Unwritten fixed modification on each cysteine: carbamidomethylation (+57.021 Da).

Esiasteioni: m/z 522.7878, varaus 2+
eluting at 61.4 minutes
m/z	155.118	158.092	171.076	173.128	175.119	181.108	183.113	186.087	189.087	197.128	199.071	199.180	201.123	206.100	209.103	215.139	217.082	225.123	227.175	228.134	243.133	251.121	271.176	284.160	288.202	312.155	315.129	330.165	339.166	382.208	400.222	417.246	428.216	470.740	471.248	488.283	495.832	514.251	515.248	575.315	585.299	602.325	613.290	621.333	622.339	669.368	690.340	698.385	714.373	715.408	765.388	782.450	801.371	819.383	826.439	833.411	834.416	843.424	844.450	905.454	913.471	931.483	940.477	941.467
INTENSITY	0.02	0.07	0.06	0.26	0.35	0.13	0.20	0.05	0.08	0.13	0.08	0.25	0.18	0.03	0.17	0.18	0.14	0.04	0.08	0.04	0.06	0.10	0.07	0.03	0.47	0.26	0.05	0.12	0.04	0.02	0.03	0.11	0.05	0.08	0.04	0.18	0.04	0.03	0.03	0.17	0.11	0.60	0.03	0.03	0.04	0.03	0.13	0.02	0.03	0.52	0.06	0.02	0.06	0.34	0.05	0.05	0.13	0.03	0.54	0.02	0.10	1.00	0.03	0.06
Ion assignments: y1 at 175.119 | y2 at 288.202 | y3 at 417.246 | y4 at 488.283 | y5 at 602.325 | y6 at 715.408 | y7 at 844.450 | y8 at 931.483 | b2 at 201.123 | b3 at 330.165 | y1-NH3 at 158.092 | y2-NH3 at 271.176 | y3-NH3 at 400.222 | y5-NH3 at 585.299 | y6-NH3 at 698.385 | y7-H2O at 826.439 | y8-H2O at 913.471 | b2-H2O at 183.113 | b3-H2O at 312.155 | a2 at 173.128 | internal-NA at 186.087 | internal-SE-CO at 189.087 | internal-SE-H2O at 199.071 | internal-EI-CO at 215.139 | internal-SE at 217.082 | internal-EI-H2O at 225.123 | internal-IN at 228.134 | internal-EI at 243.133 | internal-NAE at 315.129 | internal-EINA at 428.216
Sequence: ISEINAEIR - 99%
Mods: none | Formula: C44H77N13O16 | Mass error: -0.1 ppm | Intensity explained: 70% | Protein match: DUF2326 domain-containing protein (SPO1235, Q5LU23) | Organism: Ruegeria pomeroyi | Neutral mass: 1043.561 Da | Residues whose order the peaks leave open: none
Probable second peptide in the scan: LLEDGTLER, charge 2, m/z 523.28; its peaks: b2 at 227.175 | b4 at 471.248 | y5 at 575.315 | y6 at 690.340 | y7 at 819.383

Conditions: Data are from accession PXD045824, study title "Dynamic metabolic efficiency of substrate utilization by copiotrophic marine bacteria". The study's record names Alteromonas macleodii and Ruegeria pomeroyi DSS-3. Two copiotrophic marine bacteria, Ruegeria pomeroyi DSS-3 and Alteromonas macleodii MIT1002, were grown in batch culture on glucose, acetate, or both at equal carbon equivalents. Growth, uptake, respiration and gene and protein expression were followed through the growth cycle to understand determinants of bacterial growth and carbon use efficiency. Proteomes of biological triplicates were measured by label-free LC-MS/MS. Recorded for this sample: strain: DSS-3; material: cells; medium: acetate. Digestion enzyme: trypsin. Measurements were performed with Orbitrap Fusion as the instrument.